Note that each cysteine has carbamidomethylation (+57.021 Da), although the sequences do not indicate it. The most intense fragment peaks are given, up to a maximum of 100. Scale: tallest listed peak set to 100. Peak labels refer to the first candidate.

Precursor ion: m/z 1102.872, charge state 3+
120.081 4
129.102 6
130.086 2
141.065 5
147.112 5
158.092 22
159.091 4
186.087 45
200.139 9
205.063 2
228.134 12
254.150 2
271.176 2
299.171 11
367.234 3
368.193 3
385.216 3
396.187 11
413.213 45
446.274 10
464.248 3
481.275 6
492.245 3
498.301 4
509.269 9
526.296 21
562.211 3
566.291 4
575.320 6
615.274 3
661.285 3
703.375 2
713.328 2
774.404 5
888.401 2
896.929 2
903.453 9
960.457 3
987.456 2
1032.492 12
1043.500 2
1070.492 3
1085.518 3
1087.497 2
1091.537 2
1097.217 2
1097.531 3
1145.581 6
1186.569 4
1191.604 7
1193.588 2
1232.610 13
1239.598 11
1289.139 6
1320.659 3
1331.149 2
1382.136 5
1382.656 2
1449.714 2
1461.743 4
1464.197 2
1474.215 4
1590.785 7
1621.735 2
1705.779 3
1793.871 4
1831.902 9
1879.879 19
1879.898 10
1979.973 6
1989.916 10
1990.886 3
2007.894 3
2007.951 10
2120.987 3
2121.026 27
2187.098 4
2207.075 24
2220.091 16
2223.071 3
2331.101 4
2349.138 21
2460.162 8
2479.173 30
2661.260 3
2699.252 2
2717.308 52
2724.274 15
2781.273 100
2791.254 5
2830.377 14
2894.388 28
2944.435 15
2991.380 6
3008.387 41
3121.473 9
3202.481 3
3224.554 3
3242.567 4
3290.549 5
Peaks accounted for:
129.102,y1-H2O
130.086,y1-NH3
147.112,y1
158.092,a2
159.091,W immonium
186.087,b2
200.139,LN-CO internal
205.063,GM[+15.9949] internal
228.134,LN internal
271.176,a3
299.171,b3
385.216,a4
396.187,b4-NH3
413.213,b4
446.274,y3
498.301,a5
509.269,b5-NH3
526.296,b5
566.291,b6-NH3
575.320,y4
703.375,y5
713.328,b7-NH3
774.404,y6
896.929,y15++
903.453,y7
1032.492,y8
1070.492,b10-NH3
1087.497,b10
1145.581,y9
1186.569,b11
1193.588,b22-H2O++
1232.610,y10
1239.598,y21++
1289.139,y22++
1382.136,y24-H2O++
1382.656,y24-NH3++
1461.743,y12
1590.785,y13
1879.898,y16
1989.916,y17-H2O
2007.951,y17
2121.026,y18
2220.091,y19
2331.101,y20-H2O
2349.138,y20
2460.162,y21-H2O
2717.308,y24-CH4SO
2724.274,y23
2781.273,y24
2830.377,y25-CH4SO
2894.388,y25
2944.435,y26-CH4SO
2991.380,y26-NH3
3008.387,y26
3121.473,y27
Peptide: NALNIGM[+15.9949]VEEVLQSSDETKSLEEAQEWLK
Confidence: high, 99%
Modified residues: oxidation on M7 | Monoisotopic mass: 3305.5973 Da | Explained intensity: 77% | Backbone bonds with an ion: 24 of 28 | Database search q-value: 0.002

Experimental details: Sample origin: Homo sapiens. For digestion, trypsin was used. MS/MS acquired on Q Exactive. The peak lists were processed by MaxQuant, which moves fragments of known charge to their 1+ m/z.